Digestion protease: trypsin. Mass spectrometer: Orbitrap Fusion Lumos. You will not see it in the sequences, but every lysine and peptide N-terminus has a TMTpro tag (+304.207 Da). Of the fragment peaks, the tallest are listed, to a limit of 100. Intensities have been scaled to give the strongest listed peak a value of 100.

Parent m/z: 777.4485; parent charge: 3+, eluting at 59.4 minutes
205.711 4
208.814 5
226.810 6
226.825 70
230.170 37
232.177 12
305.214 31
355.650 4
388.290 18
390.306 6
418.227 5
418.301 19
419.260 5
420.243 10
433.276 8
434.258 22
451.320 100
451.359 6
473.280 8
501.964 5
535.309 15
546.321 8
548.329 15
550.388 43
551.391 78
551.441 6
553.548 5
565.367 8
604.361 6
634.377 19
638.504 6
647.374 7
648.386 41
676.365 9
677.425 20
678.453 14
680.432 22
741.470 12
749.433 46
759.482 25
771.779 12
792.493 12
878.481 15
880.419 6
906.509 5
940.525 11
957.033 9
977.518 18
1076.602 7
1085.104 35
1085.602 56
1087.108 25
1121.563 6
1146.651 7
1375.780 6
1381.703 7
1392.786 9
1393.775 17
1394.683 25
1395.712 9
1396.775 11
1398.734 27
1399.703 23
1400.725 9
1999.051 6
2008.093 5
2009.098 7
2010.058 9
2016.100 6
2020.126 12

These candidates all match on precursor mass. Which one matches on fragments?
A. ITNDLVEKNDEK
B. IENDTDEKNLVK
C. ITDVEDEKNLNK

The answer is C. Per candidate, the matched b and y ions number 5 for A, 5 for B and 11 for C.

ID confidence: firm
Assigned peaks: y1 (451.320); y2 (565.367); y3 (678.453); y4 (792.493); y6++ (677.425); y10++ (906.509); y11++ (957.033); b1 (418.301); b3 (634.377); b6 (977.518); b11++ (940.525); a1 (390.306); parent-NH3+++ (771.779); cleaved tag (305.214)